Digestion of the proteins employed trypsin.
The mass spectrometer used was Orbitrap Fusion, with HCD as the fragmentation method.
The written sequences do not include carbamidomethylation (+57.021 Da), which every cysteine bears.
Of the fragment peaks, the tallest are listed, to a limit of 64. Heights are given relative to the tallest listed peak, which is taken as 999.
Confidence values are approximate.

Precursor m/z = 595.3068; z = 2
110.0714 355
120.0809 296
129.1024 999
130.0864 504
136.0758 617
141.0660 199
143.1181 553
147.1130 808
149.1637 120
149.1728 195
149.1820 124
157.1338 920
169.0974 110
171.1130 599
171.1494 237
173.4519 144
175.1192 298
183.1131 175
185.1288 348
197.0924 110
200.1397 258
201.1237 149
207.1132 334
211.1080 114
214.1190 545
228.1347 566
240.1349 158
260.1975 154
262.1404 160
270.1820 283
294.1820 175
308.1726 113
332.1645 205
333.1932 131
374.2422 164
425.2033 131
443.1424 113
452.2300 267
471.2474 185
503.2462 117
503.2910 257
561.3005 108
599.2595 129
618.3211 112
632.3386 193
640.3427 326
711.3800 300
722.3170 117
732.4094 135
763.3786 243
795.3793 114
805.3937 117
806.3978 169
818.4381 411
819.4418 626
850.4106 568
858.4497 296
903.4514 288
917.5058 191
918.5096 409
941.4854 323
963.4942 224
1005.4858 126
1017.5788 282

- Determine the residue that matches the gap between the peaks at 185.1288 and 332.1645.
  The two peaks differ by 147.0357; this matches methionine (M) with oxidation, residue mass 147.0354.

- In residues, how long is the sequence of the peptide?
  It contains 10 residues.

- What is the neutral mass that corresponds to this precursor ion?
  M = (m/z − 1.00728) × 2 = 1188.599 Da.

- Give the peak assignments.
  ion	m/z
y1	147.1130
y2	260.1975
y3	374.2422
y5	640.3427
y6	711.3800
y7	858.4497
y8	1005.4858
y8²⁺	503.2462
b2	185.1288
b3	332.1645
y1-H2O	129.1024
y1-NH3	130.0864
y8-CH4SO	941.4854
y8-CH4SO²⁺	471.2474
a2	157.1338
imm(H)	110.0714
imm(F)	120.0809

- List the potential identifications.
  #1 AIM(+15.99)FAHENIK (0.99)
Likely interfering peptide: AVVVSLDEAKR, charge 2, m/z 593.84; its peaks: b2 171.1130, y1 175.1192, b3 270.1820, y4 503.2910, y5 618.3211, y7 818.4381, y8 917.5058